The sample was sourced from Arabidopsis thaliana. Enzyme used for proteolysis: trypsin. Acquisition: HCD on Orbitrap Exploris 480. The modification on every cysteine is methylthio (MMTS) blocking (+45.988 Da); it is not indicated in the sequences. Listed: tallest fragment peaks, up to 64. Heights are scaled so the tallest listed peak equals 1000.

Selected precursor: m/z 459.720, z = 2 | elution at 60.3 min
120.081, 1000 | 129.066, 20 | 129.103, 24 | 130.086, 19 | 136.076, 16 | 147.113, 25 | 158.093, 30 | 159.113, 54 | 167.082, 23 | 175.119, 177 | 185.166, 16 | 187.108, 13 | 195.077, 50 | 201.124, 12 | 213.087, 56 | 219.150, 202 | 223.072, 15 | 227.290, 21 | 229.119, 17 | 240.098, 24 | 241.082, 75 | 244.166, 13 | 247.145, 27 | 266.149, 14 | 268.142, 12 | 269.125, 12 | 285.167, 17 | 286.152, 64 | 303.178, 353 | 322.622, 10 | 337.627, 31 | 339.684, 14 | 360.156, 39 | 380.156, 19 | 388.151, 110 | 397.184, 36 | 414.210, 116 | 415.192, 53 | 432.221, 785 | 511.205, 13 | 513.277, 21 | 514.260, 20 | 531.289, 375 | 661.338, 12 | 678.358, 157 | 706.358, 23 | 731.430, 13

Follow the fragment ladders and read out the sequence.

Taking the precursor at m/z 459.720 with its charge of 2+, we get a neutral mass of 917.425 Da.

From a start of water plus a proton (19.018), the y ions read from the C-terminal end:
y1 175.119: +156.101 = R
y2 303.178: +128.059 = Q
y3 432.221: +129.043 = E
y4 531.289: +99.068 = V
y5 678.358: +147.069 = F
End of the y ladder to MH+: 240.07 = a gap that this step does not resolve

b fragments, read from the N-terminus, starting with one proton (1.007):
b? 241.082: +240.075 = a gap that this step does not resolve
b? 388.151: +147.069 = F

These steps get as far as {240.075}FVEQR, leaving the gaps open.

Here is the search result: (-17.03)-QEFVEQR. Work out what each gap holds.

(-17.03)-QE accounts for the 240.075 gap (calc. 240.075).
The whole peptide comes to 917.424 Da, against 917.425 measured.

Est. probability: 99%
Peak labels:
ion	m/z
immonium F	120.081
y3	432.221
y4	531.289
y2	303.178
int FV-CO	219.150
y1	175.119
y5	678.358
y3-H2O	414.210
b3	388.151
b2	241.082
y2-NH3	286.152
a2	213.087
y3-NH3	415.192
a3	360.156
y1-NH3	158.093
int FV	247.145
y4-H2O	513.277
y4-NH3	514.260
int VE	229.119
y2-H2O	285.167
b2-H2O	223.072
y5++	339.684
y4++	266.149
y5-NH3	661.338
int VE-CO	201.124